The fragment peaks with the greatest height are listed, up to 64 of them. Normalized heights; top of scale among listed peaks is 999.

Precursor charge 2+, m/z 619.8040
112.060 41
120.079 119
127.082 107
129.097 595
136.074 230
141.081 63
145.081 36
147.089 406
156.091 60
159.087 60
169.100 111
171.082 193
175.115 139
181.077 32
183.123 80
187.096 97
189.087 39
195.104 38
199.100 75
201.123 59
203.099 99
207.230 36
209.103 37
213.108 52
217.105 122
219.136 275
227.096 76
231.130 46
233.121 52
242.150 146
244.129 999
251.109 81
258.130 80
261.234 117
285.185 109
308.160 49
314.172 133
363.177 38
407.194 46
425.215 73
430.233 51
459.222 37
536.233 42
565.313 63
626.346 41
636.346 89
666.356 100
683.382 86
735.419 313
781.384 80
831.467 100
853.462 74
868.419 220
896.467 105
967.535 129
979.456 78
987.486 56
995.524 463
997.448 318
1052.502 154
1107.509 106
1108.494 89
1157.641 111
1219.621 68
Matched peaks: y(8) at 997.448 | Y immonium at 136.074 | y(7) at 868.419 | b(2) at 242.150 | y(9)-H2O at 1107.509 | y(5) at 666.356 | y(9)-NH3 at 1108.494 | y(6) at 781.384 | y(8)-H2O at 979.456 | y(3) at 425.215
Peptide candidates:
1) LQESDQISYR (confidence 99%)
Modified residues: none; Molecular formula: C52H83N15O20; Calculated monoisotopic mass: 1237.5939 Da; Share of listed intensity explained: 18%; Bond coverage: 5 of 9; Neutral mass: 1237.593 Da; Order taken from the database: L1-Q2, Q6-I7, S8-R10

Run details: The proteins had been digested by trypsin.